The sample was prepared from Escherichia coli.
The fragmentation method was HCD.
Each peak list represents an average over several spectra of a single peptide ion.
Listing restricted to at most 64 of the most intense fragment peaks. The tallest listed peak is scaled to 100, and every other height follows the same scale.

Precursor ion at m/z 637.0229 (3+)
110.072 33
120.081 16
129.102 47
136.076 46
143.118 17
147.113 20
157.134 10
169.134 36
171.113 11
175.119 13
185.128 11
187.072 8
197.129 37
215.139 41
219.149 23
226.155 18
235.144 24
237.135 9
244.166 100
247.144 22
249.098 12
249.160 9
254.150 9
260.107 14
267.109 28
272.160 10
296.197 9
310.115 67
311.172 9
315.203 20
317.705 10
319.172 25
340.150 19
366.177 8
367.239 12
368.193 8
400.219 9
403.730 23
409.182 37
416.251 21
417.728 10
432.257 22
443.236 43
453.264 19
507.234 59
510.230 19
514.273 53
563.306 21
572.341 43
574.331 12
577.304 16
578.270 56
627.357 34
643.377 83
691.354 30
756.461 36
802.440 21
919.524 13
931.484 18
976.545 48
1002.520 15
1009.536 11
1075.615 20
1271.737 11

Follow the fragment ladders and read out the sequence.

The neutral mass calculated from the precursor m/z 637.0229 and charge 3+ is 1908.047 Da.

y series | from C-terminus | start H2O + H+ (19.018):
y1 147.113: +128.095 = K
y2 244.166: +97.053 = P
y3 315.203: +71.037 = A
y4 416.251: +101.048 = T
y? 572.341: +156.090 = a gap, perhaps R, or G + V
y? 643.377: +71.036 = A
y? 756.461: +113.084 = L/I
y? 919.524: +163.063 = Y
y? 976.545: +57.021 = G
y? 1075.615: +99.070 = V
y? 1271.737: +196.122 = a gap, perhaps P + V
Final y -> MH+: 637.32 = an unassigned stretch

b series (read from the N-terminus; start 1.007, a proton):
b? 310.115: +309.108 = an unassigned stretch
b? 409.182: +99.067 = V
b? 510.230: +101.048 = T

Given the precursor mass, the b ion at 510.230 and the y ion at 1271.737 break bonds that are 128.09 apart: K

These steps get as far as <309.108>VTK<196.122>VGYLA<156.090>TAPK, leaving the gaps open. L = Leu or Ile.

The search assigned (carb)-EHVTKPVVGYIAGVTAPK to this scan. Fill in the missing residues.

(carb)-EH weighs 309.107, for the gap of 309.108.
PV weighs 196.121, for the gap of 196.122.
GV weighs 156.090, for the gap of 156.090.
The peptide's calculated mass is 1908.047 Da.

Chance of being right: 99%
Assignments:
m/z 110.07: immonium H
m/z 129.10: y1-H2O+
m/z 136.08: immonium Y
m/z 147.11: y1+
m/z 157.13: int(IA-CO)
m/z 169.13: int(PV-CO)
m/z 185.13: int(IA)
m/z 197.13: int(PV)
m/z 226.16: y2-H2O+
m/z 237.14: int(HV)
m/z 244.17: y2+
m/z 249.16: y5-H2O++
m/z 254.15: int(VTA-H2O)
m/z 272.16: int(VTA)
m/z 296.20: int(PVV)
m/z 310.12: b2+
m/z 315.20: y3+
m/z 368.19: b6++
m/z 409.18: b3+
m/z 416.25: y4+
m/z 417.73: b7++
m/z 510.23: b4+
m/z 572.34: y6+
m/z 577.30: b10++
m/z 643.38: y7+
m/z 756.46: y8+
m/z 919.52: y9+
m/z 976.55: y10+
m/z 1075.62: y11+
m/z 1271.74: y13+